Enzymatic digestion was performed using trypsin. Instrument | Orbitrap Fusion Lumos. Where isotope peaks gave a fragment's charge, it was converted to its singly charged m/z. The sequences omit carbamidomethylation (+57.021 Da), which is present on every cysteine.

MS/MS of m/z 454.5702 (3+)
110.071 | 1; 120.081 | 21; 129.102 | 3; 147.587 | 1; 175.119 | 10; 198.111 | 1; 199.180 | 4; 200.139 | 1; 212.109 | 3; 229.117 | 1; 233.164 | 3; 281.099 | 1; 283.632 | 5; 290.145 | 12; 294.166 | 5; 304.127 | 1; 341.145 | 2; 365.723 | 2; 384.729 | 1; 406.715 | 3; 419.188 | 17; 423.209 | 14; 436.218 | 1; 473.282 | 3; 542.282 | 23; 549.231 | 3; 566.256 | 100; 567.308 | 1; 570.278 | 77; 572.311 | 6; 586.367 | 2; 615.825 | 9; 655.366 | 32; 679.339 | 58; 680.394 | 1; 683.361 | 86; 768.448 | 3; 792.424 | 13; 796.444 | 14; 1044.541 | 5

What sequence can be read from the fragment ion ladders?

Charge 3+ and m/z 454.5702 put the neutral mass of the precursor at 1360.689 Da.

y ions in order from the C-terminus, measured from water plus a proton (19.018):
y1 175.119: +156.101 = R
y2 290.145: +115.026 = D
y3 419.188: +129.043 = E
y4 566.256: +147.068 = F
y5 679.339: +113.083 = L/I
y6 792.424: +113.085 = L/I
Delta mass, final y ion to intact peptide (MH+): 569.27 = residues left unassigned

Series: b; read from: N-terminus; start: a proton (1.007):
b2 294.166: +293.159 = a gap (could be H + R, in either order)
b3 423.209: +129.043 = E
b4 570.278: +147.069 = F
b5 683.361: +113.083 = L/I
b6 796.444: +113.083 = L/I

These singly charged ions give only part of the sequence: <293.159>EFLLFEDR. L stands for leucine or isoleucine, which have the same mass.

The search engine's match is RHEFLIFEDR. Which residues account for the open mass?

293.159: RH, 293.160 by calculation
Its calculated mass is 1360.689 Da, and the precursor gives 1360.689.

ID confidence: firm, 99%
Assignments:
mz,ion
110.071,H immonium
120.081,F immonium
147.587,b2^2
175.119,y1
212.109,b3^2
283.632,y4^2
290.145,y2
294.166,b2
419.188,y3
423.209,b3
542.282,a4
549.231,y4-17
566.256,y4
570.278,b4
655.366,a5
679.339,y5
683.361,b5
768.448,a6
792.424,y6
796.444,b6